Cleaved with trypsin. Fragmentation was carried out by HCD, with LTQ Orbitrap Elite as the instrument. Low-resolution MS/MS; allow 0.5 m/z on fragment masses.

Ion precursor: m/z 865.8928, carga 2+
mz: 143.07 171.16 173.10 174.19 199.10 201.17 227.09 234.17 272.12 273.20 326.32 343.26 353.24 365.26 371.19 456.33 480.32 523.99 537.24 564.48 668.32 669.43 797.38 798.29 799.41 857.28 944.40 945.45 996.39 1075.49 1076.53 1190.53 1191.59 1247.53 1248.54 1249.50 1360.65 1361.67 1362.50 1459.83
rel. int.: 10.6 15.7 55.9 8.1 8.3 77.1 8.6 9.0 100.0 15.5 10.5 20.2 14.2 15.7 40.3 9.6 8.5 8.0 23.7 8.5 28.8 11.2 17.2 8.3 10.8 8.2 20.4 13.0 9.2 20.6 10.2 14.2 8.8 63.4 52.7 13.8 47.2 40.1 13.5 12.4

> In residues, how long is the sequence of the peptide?
The peptide has 16 residues.

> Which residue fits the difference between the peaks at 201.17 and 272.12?
gap=70.95; residue=alanine (A); residue mass=71.04

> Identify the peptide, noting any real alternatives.
  SIAVLGDMFEMGDMSK 0.99

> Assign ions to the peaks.
234.17: y2
365.26: y3
480.32: y4
537.24: y5
668.32: y6
797.38: y7
944.40: y8
1075.49: y9
1190.53: y10
1247.53: y11
1360.65: y12
1459.83: y13
201.17: b2
272.12: b3
371.19: b4
353.24: b4-H2O
173.10: a2
343.26: a4
456.33: a5
857.28: precursor-H2O++
669.43: y6 13C
798.29: y7 13C
945.45: y8 13C
1076.53: y9 13C
1191.59: y10 13C
1248.54: y11 13C
1361.67: y12 13C